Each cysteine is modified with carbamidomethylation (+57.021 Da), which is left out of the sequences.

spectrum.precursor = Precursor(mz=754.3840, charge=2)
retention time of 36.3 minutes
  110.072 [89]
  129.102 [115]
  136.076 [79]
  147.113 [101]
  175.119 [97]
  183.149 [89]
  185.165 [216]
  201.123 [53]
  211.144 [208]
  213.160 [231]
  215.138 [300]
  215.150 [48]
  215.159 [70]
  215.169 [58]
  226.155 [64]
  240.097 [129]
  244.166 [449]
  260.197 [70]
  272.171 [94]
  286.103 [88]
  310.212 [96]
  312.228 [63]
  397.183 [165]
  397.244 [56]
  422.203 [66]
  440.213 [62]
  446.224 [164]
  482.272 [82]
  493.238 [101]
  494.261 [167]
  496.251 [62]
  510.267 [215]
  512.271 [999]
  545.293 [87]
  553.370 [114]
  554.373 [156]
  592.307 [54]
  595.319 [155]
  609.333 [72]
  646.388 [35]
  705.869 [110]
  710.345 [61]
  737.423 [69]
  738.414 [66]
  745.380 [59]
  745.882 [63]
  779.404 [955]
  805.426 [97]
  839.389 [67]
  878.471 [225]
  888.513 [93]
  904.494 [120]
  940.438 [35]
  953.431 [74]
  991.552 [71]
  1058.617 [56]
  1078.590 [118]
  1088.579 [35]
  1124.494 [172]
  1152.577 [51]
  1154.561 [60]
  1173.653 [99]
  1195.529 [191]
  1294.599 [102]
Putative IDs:
- IVVAGNNEDVSFSR at M+1 | 90%
Calculated monoisotopic mass: 1505.7474 Da
What each peak is:
  110.072 [89] none
  129.102 [115] none
  136.076 [79] none
  147.113 [101] none
  175.119 [97] y1
  183.149 [89] none
  185.165 [216] a2
  201.123 [53] none
  211.144 [208] none
  213.160 [231] b2
  215.138 [300] none
  215.150 [48] none
  215.159 [70] none
  215.169 [58] none
  226.155 [64] none
  240.097 [129] none
  244.166 [449] none
  260.197 [70] none
  272.171 [94] none
  286.103 [88] none
  310.212 [96] none
  312.228 [63] b3
  397.183 [165] none
  397.244 [56] none
  422.203 [66] none
  440.213 [62] none
  446.224 [164] none
  482.272 [82] none
  493.238 [101] none
  494.261 [167] none
  496.251 [62] y4
  510.267 [215] none
  512.271 [999] none
  545.293 [87] none
  553.370 [114] none
  554.373 [156] none
  592.307 [54] none
  595.319 [155] y5
  609.333 [72] none
  646.388 [35] none
  705.869 [110] none
  710.345 [61] y6
  737.423 [69] none
  738.414 [66] none
  745.380 [59] none
  745.882 [63] none
  779.404 [955] b8-H2O
  805.426 [97] none
  839.389 [67] y7
  878.471 [225] none
  888.513 [93] none
  904.494 [120] none
  940.438 [35] none
  953.431 [74] y8
  991.552 [71] none
  1058.617 [56] none
  1078.590 [118] none
  1088.579 [35] none
  1124.494 [172] y10
  1152.577 [51] none
  1154.561 [60] none
  1173.653 [99] none
  1195.529 [191] y11
  1294.599 [102] y12

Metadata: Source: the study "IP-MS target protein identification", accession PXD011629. Monoclonal antibodies were used to immunoprecipitate their target proteins from cell culture extracts, maize or zebrafish tissue lysates. The specific bands, identified by comparison with a negative antibody control on SDS-PAGE and Western blot, were excised and analysed by LC-MS/MS to identify the antigen. Sample conditions: material: SDS-PAGE gel band of immunoprecipitate; treatment: immunoprecipitation with monoclonal antibody; extract: antibody pull-down, in-gel digest. The digest was prepared with trypsin. Tandem mass spectra were obtained by HCD.